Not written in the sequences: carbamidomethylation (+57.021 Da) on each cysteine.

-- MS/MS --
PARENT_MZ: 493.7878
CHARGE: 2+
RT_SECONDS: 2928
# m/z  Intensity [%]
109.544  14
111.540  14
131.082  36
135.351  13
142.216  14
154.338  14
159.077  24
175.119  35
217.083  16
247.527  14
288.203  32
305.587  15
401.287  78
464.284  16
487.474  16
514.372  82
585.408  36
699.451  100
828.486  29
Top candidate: ASENAIIIR
Confidence: 99%
Runners-up: none in contention
Theoretical neutral mass: 985.5556 Da | Matched intensity: 78% | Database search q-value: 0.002 | Species: Caenorhabditis elegans | Precursor neutral mass: 985.561 Da | Stretches of unproven order: A1-S2
Interpreted peaks: 131.082 (a2), 159.077 (b2), 175.119 (y1), 217.083 (int(SE)), 288.203 (y2), 401.287 (y3), 514.372 (y4), 585.408 (y5), 699.451 (y6), 828.486 (y7)

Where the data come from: Taxon: Caenorhabditis elegans. The study asks how PP2A:B56 is recruited to meiotic chromosomes in C. elegans oocytes and whether BUB-1 is phosphorylated within its LxxIxE motif. Endogenous GFP-tagged BUB-1 was immunoprecipitated from embryo extracts, gel bands were digested and phosphopeptides were enriched and analysed by LC-MS/MS to map phosphosites. Sample details: material: embryo extract; genotype: endogenous GFP-tagged BUB-1; treatment: GFP nanobody pull-down. Peptides were generated by digestion with trypsin. Spectrometer: Q Exactive Plus.